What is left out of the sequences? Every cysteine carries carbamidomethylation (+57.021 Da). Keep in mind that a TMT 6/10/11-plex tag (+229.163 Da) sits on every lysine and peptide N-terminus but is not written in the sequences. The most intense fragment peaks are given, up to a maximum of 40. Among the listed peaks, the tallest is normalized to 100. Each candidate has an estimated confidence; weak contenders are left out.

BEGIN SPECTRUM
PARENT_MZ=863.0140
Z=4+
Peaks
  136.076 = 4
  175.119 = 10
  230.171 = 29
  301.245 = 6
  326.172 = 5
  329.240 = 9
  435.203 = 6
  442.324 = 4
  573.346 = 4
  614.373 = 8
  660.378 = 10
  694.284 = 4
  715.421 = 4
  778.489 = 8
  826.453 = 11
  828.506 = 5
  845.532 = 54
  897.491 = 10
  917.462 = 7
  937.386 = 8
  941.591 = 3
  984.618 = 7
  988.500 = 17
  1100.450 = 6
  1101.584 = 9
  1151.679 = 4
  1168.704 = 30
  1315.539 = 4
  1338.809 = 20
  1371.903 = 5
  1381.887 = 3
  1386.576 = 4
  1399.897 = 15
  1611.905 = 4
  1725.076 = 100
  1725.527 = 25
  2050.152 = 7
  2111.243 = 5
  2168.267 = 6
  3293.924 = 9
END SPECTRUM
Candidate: VLGDTLLTKPVEISADGLPSPNQLKR
Estimated probability: 99%
Other candidates: none in contention
Formula: C146[13C]12H269N36[15N]3O45; Error: -0.1 ppm; Intensity explained: 59%; Bond coverage: 14 of 25; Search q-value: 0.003; Source protein: 1-phosphatidylinositol 4,5-bisphosphate phosphodiesterase gamma-1 (PLCG1, P19174); Species: Homo sapiens; Neutral mass: 3448.027 Da
Fragment ions: y1+ at 175.119 | whole tag at 230.171 | a1+ at 301.245 | internal PVE at 326.172 | b1+ at 329.240 | b2+ at 442.324 | b4+ at 614.373 | b5+ at 715.421 | b6+ at 828.506 | b7+ at 941.591 | y6+ at 984.618 | y8-NH3+ at 1151.679 | y8+ at 1168.704 | y10+ at 1338.809 | a9+ at 1371.903 | b9-H2O+ at 1381.887 | b9+ at 1399.897 | y13+ at 1611.905 | b12+ at 1725.076 | y17+ at 2050.152 | b16+ at 2111.243 | b17+ at 2168.267

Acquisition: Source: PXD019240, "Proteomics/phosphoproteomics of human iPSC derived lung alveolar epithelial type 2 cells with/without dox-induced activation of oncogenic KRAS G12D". Organism: Homo sapiens. Experimental condition: strain: iPSC line with NKX2-1 GFP and SFTPC tdTomato reporters; material: iPSC-derived alveolar epithelial type 2 cells; genotype: doxycycline-inducible KRAS G12D in AAVS1; extract: whole proteome; tmt mix: doxycycline vs vehicle. Digest: trypsin. Instrument = Q Exactive HF-X. Multiply charged fragments may be listed at their singly charged m/z, since the data were charge-deconvoluted.